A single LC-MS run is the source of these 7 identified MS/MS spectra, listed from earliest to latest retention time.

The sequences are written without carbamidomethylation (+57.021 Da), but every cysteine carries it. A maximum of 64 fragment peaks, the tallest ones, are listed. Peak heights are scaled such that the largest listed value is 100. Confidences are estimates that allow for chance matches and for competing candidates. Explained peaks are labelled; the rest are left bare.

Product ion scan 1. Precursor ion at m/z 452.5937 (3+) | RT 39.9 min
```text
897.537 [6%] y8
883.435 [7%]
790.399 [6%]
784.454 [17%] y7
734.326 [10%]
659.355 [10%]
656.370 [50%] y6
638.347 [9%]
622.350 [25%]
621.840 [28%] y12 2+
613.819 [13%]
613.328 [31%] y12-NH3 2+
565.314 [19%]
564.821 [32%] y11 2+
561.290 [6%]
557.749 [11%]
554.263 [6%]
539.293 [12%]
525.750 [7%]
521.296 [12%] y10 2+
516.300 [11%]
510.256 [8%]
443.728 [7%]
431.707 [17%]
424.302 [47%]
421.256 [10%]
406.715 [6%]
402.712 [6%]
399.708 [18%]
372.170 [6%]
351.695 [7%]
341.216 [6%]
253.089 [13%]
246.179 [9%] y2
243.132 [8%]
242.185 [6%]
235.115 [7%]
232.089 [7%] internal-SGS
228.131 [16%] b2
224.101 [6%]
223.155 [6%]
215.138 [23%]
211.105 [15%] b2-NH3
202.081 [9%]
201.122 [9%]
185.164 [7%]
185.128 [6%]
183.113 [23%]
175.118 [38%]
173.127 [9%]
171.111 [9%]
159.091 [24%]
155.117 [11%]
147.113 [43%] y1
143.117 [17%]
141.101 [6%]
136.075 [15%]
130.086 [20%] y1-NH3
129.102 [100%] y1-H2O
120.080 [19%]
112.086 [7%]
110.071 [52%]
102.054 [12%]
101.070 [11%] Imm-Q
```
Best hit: INSGSIKPNQAVK
Posterior probability: 99%
Monoisotopic mass: 1354.7569 Da
Intensity explained: 39%
Bond coverage: 8 of 12
Measured neutral mass: 1354.759 Da

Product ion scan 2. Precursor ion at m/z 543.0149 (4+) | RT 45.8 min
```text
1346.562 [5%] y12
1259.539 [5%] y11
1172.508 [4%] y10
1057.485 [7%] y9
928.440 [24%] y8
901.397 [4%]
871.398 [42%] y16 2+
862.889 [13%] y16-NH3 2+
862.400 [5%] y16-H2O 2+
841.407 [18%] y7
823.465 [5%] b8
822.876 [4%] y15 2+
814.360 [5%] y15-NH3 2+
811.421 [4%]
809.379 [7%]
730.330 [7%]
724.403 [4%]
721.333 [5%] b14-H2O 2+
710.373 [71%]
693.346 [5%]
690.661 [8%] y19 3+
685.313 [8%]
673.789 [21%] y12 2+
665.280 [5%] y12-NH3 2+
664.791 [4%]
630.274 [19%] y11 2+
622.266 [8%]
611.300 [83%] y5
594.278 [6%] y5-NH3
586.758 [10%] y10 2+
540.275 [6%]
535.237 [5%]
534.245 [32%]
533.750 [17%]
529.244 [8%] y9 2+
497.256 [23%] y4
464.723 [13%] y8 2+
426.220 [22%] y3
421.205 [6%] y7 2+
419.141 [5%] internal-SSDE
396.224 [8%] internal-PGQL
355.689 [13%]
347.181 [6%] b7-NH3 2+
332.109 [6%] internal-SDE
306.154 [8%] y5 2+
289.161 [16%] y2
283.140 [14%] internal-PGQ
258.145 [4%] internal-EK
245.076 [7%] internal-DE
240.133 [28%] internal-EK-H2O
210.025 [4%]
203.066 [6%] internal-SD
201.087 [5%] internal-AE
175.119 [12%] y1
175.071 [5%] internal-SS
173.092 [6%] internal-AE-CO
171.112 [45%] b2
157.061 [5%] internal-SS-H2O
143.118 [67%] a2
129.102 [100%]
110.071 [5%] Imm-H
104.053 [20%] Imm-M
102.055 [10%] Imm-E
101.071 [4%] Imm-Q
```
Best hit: VAEKPGQLSSDESMVNAHNR
Posterior probability: 99%
Monoisotopic mass: 2168.0280 Da
Intensity explained: 69%
Bond coverage: 15 of 19
From protein: Exopolysaccharide glucosyl ketal-pyruvate-transferase (pssM, Q9FCP2)
Taxon: Rhizobium leguminosarum
Measured neutral mass: 2168.030 Da

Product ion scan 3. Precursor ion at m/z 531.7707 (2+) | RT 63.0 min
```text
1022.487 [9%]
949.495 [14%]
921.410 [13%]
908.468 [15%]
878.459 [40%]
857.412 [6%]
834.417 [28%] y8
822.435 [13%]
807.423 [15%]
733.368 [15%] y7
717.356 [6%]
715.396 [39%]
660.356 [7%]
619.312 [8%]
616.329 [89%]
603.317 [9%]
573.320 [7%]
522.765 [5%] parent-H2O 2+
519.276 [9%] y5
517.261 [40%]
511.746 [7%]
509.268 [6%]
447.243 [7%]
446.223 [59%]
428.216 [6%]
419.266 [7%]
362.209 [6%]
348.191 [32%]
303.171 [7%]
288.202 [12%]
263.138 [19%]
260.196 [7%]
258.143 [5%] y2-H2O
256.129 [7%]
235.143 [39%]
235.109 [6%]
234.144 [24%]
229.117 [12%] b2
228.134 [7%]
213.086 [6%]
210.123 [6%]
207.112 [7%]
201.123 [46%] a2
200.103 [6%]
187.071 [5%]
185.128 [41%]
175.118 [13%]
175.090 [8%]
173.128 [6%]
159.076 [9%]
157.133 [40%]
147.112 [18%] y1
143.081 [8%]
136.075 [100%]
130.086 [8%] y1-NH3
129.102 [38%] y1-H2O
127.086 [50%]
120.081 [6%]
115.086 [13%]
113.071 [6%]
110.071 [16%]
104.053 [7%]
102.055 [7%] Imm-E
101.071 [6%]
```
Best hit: DLTDVATAEK
Posterior probability: 90%
Monoisotopic mass: 1061.5241 Da
Intensity explained: 17%
Bond coverage: 4 of 9
Measured neutral mass: 1061.527 Da

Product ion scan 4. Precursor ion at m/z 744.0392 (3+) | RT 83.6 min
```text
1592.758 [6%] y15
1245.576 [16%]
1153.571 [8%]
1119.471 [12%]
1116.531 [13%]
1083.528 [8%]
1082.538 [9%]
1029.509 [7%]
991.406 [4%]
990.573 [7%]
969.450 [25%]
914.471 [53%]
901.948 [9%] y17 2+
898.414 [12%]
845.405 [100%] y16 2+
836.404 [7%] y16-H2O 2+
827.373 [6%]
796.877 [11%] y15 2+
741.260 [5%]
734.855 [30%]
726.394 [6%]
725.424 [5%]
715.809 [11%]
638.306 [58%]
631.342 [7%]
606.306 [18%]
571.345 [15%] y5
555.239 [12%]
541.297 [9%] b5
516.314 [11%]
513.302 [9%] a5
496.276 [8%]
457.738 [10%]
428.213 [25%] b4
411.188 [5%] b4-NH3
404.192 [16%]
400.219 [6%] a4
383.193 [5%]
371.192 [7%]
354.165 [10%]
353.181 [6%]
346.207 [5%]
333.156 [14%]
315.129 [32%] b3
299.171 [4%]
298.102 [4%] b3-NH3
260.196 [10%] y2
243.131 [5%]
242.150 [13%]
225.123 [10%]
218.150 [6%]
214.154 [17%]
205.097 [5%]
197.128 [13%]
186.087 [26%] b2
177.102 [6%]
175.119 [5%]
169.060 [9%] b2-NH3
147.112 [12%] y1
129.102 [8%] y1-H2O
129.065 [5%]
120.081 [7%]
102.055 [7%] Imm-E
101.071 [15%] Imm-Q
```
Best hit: GQEILPPSGGDDDHIQPVDLK
Posterior probability: 90%
Monoisotopic mass: 2229.0913 Da
Intensity explained: 38%
Bond coverage: 8 of 20
Measured neutral mass: 2229.096 Da
Likely interfering peptide: QLESDPWDGIQAK, 2+, precursor 743.86. Ions: y2 218.150, b2 242.150, y3 346.207, b3 371.192, y5 516.314, y6 631.342, y8 914.471, y10 1116.531, y11 1245.576

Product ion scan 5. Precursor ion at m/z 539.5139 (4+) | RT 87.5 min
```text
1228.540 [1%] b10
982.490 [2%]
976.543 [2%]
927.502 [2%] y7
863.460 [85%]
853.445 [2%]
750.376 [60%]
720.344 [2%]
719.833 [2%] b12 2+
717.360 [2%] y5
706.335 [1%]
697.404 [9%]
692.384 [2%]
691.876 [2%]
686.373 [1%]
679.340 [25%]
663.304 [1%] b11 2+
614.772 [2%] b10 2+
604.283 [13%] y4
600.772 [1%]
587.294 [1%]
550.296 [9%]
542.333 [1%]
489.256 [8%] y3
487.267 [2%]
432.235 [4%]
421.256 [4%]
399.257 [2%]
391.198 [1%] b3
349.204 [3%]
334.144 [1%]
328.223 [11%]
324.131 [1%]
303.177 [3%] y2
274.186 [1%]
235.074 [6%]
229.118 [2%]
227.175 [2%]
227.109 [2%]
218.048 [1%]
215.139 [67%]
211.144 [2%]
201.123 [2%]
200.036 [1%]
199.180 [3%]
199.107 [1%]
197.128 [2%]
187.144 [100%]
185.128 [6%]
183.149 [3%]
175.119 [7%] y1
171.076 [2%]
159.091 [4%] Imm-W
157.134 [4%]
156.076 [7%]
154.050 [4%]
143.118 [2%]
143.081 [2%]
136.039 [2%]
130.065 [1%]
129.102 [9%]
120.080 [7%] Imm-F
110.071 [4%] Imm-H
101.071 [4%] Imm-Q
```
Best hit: FKDQWEADHAPLIDWQR
Posterior probability: 90%
Monoisotopic mass: 2154.0283 Da
Intensity explained: 12%
Bond coverage: 8 of 16
Measured neutral mass: 2154.026 Da
Likely interfering peptide: TLLAEEFVR, 2+, precursor 539.30. Ions: b2 215.139, y2 274.186, b3 328.223, b4 399.257, y3 421.256, y4 550.296, y5 679.340, y6 750.376, y7 863.460, y8 976.543

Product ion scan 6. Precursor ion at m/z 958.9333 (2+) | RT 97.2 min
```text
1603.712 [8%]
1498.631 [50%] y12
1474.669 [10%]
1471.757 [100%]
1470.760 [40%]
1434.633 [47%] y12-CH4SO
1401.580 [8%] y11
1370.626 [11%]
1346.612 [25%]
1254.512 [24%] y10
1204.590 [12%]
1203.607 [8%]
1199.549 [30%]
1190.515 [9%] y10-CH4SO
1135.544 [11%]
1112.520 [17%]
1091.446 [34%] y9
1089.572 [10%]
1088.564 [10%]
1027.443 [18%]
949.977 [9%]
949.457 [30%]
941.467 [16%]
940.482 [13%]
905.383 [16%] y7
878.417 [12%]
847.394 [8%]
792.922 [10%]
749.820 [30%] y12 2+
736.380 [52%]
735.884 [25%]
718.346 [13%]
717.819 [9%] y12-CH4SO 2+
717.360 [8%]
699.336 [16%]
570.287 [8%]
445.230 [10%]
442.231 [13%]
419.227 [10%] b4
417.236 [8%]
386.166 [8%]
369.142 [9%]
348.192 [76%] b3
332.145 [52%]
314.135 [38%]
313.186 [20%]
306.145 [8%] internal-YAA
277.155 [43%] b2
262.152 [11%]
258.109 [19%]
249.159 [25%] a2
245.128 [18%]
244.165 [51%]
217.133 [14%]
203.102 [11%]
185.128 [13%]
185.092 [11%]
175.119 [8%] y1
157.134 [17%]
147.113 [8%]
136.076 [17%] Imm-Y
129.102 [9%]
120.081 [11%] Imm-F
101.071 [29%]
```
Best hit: LYAAPFYGESSM[Oxidation]VM[Oxidation]YR
Posterior probability: 99%
Monoisotopic mass: 1915.8485 Da
Intensity explained: 32%
Bond coverage: 8 of 15
Measured neutral mass: 1915.852 Da
Likely interfering peptide: ALQEQFSYANEMM[Oxidation]IPK, 2+, precursor 958.45. Ions: y1 147.113, b2 185.128, y2 244.165, b3 313.186, b4 442.231, b5 570.287, b6 717.360, y10 1199.549, y11 1346.612, y12 1474.669, y13 1603.712

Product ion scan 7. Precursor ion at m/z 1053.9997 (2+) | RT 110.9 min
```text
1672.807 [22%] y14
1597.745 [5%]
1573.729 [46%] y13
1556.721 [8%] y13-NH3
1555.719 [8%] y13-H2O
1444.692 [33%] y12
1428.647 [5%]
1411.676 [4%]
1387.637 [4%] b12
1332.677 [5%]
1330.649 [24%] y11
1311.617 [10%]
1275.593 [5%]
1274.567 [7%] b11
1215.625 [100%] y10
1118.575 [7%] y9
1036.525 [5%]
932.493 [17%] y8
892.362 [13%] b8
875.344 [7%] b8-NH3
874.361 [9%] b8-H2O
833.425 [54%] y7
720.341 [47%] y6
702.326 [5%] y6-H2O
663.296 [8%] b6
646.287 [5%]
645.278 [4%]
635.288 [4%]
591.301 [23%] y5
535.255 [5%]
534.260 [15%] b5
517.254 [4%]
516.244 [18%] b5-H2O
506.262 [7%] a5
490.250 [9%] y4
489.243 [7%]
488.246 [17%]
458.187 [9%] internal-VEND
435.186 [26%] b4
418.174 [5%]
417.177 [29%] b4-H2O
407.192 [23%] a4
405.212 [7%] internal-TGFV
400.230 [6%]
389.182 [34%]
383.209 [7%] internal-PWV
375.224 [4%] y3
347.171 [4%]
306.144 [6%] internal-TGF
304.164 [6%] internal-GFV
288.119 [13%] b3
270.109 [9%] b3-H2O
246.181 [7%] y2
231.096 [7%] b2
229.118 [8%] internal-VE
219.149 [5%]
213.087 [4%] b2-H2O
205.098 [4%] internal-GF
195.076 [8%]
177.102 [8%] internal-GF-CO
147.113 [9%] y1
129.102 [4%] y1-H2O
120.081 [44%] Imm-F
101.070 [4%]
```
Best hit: ETGFVENDPWVIETDEVK
Posterior probability: 99%
Monoisotopic mass: 2105.9793 Da
Intensity explained: 83%
Bond coverage: 16 of 17
Measured neutral mass: 2105.985 Da

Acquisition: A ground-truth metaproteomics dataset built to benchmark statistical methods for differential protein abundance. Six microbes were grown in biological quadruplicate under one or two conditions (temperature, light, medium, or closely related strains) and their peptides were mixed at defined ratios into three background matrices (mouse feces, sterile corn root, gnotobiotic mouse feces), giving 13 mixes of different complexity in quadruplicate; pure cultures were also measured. Peptides were produced with trypsin as the protease. Spectra were acquired by HCD fragmentation; the instrument was Orbitrap Exploris 480.